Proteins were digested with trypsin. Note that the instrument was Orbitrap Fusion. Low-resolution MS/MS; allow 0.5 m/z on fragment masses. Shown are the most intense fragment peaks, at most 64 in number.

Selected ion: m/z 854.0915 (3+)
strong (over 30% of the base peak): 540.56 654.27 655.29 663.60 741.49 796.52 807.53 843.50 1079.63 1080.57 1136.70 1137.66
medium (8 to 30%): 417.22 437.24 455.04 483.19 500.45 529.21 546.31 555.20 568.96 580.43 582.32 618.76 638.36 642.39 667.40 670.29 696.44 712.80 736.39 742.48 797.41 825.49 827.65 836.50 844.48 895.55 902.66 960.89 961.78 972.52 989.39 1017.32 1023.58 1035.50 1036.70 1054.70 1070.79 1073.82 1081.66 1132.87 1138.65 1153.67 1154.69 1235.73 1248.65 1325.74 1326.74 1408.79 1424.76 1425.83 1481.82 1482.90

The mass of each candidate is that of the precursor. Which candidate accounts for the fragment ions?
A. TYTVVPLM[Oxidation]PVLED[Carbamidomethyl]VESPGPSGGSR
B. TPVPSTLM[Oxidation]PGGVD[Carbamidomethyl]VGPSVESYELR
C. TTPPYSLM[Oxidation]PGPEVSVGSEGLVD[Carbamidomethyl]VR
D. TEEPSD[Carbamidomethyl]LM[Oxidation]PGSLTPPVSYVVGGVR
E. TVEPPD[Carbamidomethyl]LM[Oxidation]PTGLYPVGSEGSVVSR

The answer is B, TPVPSTLM[Oxidation]PGGVD[Carbamidomethyl]VGPSVESYELR. The b and y ions that match come to 0 for A, 19 for B, 2 for C, 2 for D and 4 for E.

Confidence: 0.90
Peaks accounted for: 417.22 is y3 +ELR, 580.43 is y4 +Y, 667.40 is y5 +S, 796.52 is y6 +E, 895.55 is y7 +V, 1079.63 is y9 +PS, 540.56 is y9++, 1136.70 is y10 +G, 1235.73 is y11 +V, 696.44 is b7, 843.50 is b8 +M[Oxidation], 1054.70 is b11 +PGG, 1153.67 is b12 +V, 1325.74 is b13 +D[Carbamidomethyl], 663.60 is b13++, 1424.76 is b14 +V, 1481.82 is b15 +G, 741.49 is b15++, 825.49 is b8-H2O, 654.27 is b13-H2O++, 797.41 is y6 isotope, 844.48 is b8 isotope, 1080.57 is y9 isotope, 1137.66 is y10 isotope, 1154.69 is b12 isotope, 1326.74 is b13 isotope, 1482.90 is b15 isotope